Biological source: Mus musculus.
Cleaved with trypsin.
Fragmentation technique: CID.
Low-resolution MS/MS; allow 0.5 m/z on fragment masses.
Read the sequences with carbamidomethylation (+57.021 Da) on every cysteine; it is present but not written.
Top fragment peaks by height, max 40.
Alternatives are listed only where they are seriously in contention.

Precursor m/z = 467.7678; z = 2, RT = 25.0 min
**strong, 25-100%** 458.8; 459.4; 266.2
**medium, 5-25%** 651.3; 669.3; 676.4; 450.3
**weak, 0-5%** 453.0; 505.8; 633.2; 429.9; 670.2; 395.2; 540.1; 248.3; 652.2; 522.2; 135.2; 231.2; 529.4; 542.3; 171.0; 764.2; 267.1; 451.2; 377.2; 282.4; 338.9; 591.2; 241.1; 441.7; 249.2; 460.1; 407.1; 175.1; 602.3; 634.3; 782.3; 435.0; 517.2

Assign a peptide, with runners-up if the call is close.
EEFK(+6)ELK(+6) (very high)

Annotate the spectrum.
135.2 -> y1-H2O, 231.2 -> a2, 266.2 -> y2, 377.2 -> y3-H2O, 395.2 -> y3, 458.8 -> prec-H2O 2+, 522.2 -> b4-H2O, 529.4 -> y4, 540.1 -> b4, 651.3 -> b5-H2O, 669.3 -> b5, 670.2 -> b5 isotope, 676.4 -> y5, 782.3 -> b6

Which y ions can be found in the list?
y2, y3, y4 and y5.